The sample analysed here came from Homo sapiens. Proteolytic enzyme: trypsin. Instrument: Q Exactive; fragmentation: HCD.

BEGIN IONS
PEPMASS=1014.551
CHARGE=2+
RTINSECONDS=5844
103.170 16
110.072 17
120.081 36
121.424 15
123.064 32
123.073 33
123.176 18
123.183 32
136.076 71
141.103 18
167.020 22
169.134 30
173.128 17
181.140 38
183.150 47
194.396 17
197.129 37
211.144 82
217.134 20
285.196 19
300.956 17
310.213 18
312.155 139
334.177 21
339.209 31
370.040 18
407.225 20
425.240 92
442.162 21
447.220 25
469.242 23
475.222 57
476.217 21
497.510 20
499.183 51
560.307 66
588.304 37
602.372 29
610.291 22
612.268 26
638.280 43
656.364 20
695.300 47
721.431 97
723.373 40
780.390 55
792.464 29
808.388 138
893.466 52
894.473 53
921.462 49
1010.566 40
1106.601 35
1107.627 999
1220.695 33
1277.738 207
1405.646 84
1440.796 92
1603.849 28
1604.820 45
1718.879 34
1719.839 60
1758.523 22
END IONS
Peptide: LPVDYYGIPFAAPTALASR(+6.02) (secure, 99%)
Calculated monoisotopic mass: 2027.0823 Da | Protein: Ubiquitin-associated protein 2 (UBAP2, Q5T6F2) | Residues whose order the peaks leave open: L1-P2, F10-A11, P13-L16, A17-S18
Annotated peaks: 120.081 is imm(F), 136.076 is imm(Y), 169.134 is PV-CO internal, 181.140 is y1, 183.150 is a2, 197.129 is PV internal, 211.144 is b2, 310.213 is b3, 312.155 is PVD internal, 334.177 is YGI internal, 339.209 is y3, 407.225 is b4-H2O, 425.240 is b4, 442.162 is DYY internal, 475.222 is PVDY internal, 499.183 is DYYG internal, 560.307 is a5, 588.304 is b5, 638.280 is PVDYY internal, 695.300 is PVDYYG internal, 721.431 is y7, 780.390 is a7, 792.464 is y8, 808.388 is b7, 921.462 is b8, 1010.566 is y10, 1107.627 is y11, 1220.695 is y12, 1277.738 is y13, 1440.796 is y14, 1603.849 is y15, 1718.879 is y16